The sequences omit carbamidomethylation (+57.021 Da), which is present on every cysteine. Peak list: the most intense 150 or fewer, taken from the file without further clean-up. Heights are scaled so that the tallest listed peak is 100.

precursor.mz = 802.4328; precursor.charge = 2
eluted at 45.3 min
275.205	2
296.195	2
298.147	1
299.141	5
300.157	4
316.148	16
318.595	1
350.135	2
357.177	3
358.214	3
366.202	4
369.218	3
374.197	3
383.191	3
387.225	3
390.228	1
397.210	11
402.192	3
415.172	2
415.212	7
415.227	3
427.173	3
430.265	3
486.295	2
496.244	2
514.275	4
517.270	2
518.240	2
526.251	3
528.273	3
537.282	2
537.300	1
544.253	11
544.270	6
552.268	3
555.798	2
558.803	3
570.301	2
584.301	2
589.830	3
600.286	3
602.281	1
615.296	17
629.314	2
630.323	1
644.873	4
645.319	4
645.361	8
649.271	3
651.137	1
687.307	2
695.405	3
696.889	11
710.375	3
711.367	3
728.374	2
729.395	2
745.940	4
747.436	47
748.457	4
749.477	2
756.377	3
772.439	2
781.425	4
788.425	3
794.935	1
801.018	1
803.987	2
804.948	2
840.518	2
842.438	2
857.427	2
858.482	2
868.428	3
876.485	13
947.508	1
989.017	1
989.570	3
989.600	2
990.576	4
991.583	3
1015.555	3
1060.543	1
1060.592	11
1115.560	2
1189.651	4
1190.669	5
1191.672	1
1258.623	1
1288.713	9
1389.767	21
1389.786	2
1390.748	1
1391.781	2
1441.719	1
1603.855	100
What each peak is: 275.205 = y2; 390.228 = y3; 537.300 = y4; 747.436 = y6; 876.485 = y7; 989.570 = y8; 1060.592 = y9; 1189.651 = y10; 1288.713 = y11; 644.873 = y11++; 1389.767 = y12; 316.148 = b3; 415.212 = b4; 544.253 = b5; 615.296 = b6; 728.374 = b7; 857.427 = b8; 858.482 = y7-H2O; 397.210 = b4-H2O; 526.251 = b5-H2O; 710.375 = b7-H2O; 387.225 = a4; 1603.855 = prec; 358.214 = PLF internal; 990.576 = y8 13C; 991.583 = y8 13C2
Sequence: DVTVEALEPLFDKK
Confidence in the match: 0.99
Not ruled out: none found
PTMs: none
Chemical formula: C73H118N16O24
Calculated monoisotopic mass: 1602.8505 Da
Precursor error: +0.3 ppm
Share of listed intensity explained: 62%
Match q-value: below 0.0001
Measured neutral mass: 1602.851 Da
Residues the ladder does not order: D1-V2, P9-L10

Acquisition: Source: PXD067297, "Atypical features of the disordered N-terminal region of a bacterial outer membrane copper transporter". Sample source (organism): Caulobacter vibrioides NA1000. Sample conditions: strain: NA1000; medium: PYE. The digesting enzyme was trypsin. What were the spectra measured on? timsTOF Pro.